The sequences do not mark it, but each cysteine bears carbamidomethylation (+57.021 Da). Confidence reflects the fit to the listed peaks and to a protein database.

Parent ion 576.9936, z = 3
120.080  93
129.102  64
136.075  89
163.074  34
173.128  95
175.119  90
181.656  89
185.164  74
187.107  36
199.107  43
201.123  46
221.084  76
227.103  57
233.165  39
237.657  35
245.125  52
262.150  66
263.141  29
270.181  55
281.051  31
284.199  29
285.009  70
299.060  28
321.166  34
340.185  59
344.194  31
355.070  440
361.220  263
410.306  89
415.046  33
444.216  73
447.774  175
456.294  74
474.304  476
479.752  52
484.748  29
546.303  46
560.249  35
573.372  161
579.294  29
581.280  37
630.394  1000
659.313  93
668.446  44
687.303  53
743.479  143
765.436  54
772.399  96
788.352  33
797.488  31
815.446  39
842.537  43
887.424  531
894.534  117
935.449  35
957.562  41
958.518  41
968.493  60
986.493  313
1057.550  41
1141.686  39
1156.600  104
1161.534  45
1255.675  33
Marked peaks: 175.119 (y1 +R) | 262.150 (y2 +S) | 361.220 (y3 +V) | 474.304 (y4 +I) | 237.657 (y4(2+)) | 573.372 (y5 +V) | 630.394 (y6 +G) | 743.479 (y7 +L) | 842.537 (y8 +V) | 957.562 (y9 +D) | 1141.686 (y11 +AI) | 815.446 (y15(2+)) | 201.123 (b2 +VT) | 659.313 (b6) | 772.399 (b7 +I) | 887.424 (b8 +D) | 444.216 (b8(2+)) | 986.493 (b9 +V) | 1156.600 (b11 +LG) | 1255.675 (b12 +V) | 245.125 (y2-NH3) | 344.194 (y3-NH3) | 456.294 (y4-H2O) | 968.493 (b9-H2O) | 484.748 (b9-H2O(2+)) | 173.128 (a2) | 187.107 (internal-VS) | 270.181 (internal-VLG) | 136.075 (Y immonium)
Match: VTYSHAIDVLGVIVSR
Conf.: 99%
Alternative assignments: n/a
Mods: none
Elemental formula: C78H129N21O23
Error: +1.1 ppm
Matched intensity: 65%
Cleavages seen: 13 of 15
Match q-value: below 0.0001
Species: Mycobacterium tuberculosis
Observed mass: 1727.959 Da
Residues the ladder does not order: Y3-H5

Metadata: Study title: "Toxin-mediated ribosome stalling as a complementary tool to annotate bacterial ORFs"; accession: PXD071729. Species of origin: Mycobacterium tuberculosis H37Rv. The digest was prepared with trypsin. The instrument was Orbitrap Eclipse.